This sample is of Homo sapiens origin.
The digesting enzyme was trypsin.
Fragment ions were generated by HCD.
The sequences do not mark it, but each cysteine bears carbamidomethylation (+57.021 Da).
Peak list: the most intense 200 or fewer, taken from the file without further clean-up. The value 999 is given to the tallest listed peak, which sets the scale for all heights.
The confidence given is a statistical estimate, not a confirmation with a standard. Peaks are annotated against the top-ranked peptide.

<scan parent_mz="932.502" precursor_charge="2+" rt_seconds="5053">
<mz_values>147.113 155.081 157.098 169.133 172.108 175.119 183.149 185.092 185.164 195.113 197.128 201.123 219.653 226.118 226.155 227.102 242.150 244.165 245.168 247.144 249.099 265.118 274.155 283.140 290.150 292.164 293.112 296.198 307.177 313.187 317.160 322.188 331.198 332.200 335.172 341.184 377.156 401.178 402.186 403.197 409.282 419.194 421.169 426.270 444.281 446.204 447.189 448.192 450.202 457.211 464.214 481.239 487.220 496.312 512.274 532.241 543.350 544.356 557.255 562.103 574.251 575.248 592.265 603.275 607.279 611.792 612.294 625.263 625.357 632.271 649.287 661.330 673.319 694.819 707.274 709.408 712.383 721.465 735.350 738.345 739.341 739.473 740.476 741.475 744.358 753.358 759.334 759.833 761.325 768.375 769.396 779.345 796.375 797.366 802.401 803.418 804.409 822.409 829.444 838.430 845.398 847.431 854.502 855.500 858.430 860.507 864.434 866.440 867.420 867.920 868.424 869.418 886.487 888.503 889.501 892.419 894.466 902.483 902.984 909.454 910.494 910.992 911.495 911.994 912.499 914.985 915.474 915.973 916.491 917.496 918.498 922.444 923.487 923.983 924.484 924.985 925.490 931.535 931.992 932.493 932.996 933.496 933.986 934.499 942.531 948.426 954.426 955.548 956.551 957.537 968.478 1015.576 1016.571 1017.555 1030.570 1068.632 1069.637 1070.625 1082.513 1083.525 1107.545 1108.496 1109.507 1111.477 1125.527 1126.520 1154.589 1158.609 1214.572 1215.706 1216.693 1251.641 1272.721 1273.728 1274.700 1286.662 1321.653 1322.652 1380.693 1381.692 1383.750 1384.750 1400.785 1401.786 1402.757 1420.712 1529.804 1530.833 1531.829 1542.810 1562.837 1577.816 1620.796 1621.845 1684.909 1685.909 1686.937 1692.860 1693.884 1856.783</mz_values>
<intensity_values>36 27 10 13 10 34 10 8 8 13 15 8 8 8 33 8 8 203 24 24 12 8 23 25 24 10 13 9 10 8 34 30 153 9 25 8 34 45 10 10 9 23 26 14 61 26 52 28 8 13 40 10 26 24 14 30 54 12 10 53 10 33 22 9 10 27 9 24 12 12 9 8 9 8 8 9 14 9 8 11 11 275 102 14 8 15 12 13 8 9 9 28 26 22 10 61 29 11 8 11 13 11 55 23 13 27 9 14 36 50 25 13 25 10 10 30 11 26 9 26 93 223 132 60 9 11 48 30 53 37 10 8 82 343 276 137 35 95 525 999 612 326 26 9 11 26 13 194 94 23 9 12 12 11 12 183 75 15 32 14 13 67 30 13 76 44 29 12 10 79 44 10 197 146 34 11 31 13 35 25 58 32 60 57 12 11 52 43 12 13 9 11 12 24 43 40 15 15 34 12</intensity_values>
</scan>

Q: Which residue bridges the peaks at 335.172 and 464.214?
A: The residue matching the gap of 129.042 is glutamate (E), residue mass 129.043.

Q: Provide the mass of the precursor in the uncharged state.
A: M = (m/z − 1.00728) × 2 = 1862.989 Da.

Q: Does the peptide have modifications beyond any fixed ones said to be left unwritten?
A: Yes, modified as follows: carbamylation on the N-terminus.

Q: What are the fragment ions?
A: 147.113 is y1; 244.165 is y2; 331.198 is y3; 444.281 is y4; 543.350 is y5; 739.473 is y7; 854.502 is y8; 955.548 is y9; 1068.632 is y10; 1215.706 is y11; 1272.721 is y12; 1400.785 is y13; 1529.804 is y14; 1692.860 is y15; 172.108 is b1; 335.172 is b2; 464.214 is b3; 592.265 is b4; 649.287 is b5; 796.375 is b6; 909.454 is b7; 1125.527 is b9; 611.792 is b10^2+; 1321.653 is b11; 661.330 is b11^2+; 1420.712 is b12; 226.155 is y2-18; 313.187 is y3-18; 426.270 is y4-18; 721.465 is y7-18; 1383.750 is y13-17; 838.430 is y15-17^2+; 317.160 is b2-18; 446.204 is b3-18; 447.189 is b3-17; 575.248 is b4-17; 632.271 is b5-17; 779.345 is b6-17; 892.419 is b7-17; 1108.496 is b9-17; 603.275 is b10-17^2+; 802.401 is b14-17^2+; 307.177 is a2; 923.487 is precursor-18^2+; 923.983 is precursor-17^2+; 932.493 is precursor^2+; 157.098 is SP-28 internal; 169.133 is PV-28 internal; 185.092 is SP internal; 197.128 is PV internal; 201.123 is LS internal; 265.118 is YE-28 internal; 293.112 is YE internal; 296.198 is PVV internal; 409.282 is PVVL internal; 421.169 is YEQ internal; 496.312 is PVVLS internal; 245.168 is y2 iso1; 332.200 is y3 iso1; 448.192 is b3-17 iso1; 544.356 is y5 iso1; 612.294 is b10^2+ iso1; 740.476 is y7 iso1; 741.475 is y7 iso2; 855.500 is y8 iso1; 924.484 is precursor-17^2+ iso1; 924.985 is precursor-17^2+ iso2; 925.490 is precursor-17^2+ iso3; 932.996 is precursor^2+ iso1; 933.496 is precursor^2+ iso2; 956.551 is y9 iso1; 1069.637 is y10 iso1; 1109.507 is b9-17 iso1; 1273.728 is y12 iso1; 1322.652 is b11 iso1; 1384.750 is y13-17 iso1; 1401.786 is y13 iso1

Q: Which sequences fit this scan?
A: (carb)-KYEQGFITDPVVLSPK
Est. probability: 0.90

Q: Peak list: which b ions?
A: b1, b2, b3, b4, b5, b6, b7, b9, b10, b11 and b12.

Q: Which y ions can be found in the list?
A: y1, y2, y3, y4, y5, y7, y8, y9, y10, y11, y12, y13, y14 and y15.